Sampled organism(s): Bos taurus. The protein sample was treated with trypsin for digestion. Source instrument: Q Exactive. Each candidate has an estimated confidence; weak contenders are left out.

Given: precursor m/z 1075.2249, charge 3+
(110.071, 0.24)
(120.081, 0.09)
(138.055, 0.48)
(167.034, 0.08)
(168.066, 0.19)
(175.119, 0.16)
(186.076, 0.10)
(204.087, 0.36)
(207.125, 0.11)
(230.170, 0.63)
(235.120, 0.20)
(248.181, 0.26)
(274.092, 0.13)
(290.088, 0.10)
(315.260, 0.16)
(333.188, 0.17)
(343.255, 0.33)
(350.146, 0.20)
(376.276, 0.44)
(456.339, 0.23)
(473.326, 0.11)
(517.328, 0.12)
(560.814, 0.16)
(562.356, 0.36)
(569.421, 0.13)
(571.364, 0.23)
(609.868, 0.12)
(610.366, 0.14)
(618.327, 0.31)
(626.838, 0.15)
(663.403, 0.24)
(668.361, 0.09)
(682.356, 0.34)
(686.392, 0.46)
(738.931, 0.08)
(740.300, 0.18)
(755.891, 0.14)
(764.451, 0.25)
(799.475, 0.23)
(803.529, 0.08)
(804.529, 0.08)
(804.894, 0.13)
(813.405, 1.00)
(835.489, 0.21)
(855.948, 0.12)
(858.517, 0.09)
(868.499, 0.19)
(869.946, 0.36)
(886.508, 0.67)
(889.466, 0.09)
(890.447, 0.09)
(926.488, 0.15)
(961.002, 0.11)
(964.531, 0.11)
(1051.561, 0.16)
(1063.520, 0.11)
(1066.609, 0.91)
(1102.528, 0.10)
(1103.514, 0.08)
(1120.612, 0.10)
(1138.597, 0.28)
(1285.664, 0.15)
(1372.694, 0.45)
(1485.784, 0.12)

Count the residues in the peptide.
The peptide has 24 residues.

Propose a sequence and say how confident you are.
(+229.16)-ILDDLSPHDQFDLISFSSEATTWK(+229.16)
Reliability: 0.99
Lower-ranked matches: nothing close

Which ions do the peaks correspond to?
110.07 (immonium H); 120.08 (immonium F); 207.13 (internal PH-CO); 230.17 (tag ion); 235.12 (internal PH); 315.26 (a1+); 343.26 (b1+); 350.15 (internal PHD); 376.28 (y1+); 456.34 (b2+); 560.81 (b8++); 562.36 (y2+); 571.36 (b3+); 618.33 (b9++); 663.40 (y3+); 682.36 (b10++); 686.39 (b4+); 740.30 (internal PHDQFD); 755.89 (b11++); 764.45 (y4+); 799.48 (b5+); 804.89 (b12-NH3++); 813.41 (b12++); 835.49 (y5+); 858.52 (a6+); 868.50 (b6-H2O+); 869.95 (b13++); 886.51 (b6+); 926.49 (b14++); 961.00 (b15-H2O++); 964.53 (y6+); 1051.56 (y7+); 1120.61 (b8+); 1138.60 (y8+); 1285.66 (y9+); 1372.69 (y10+); 1485.78 (y11+)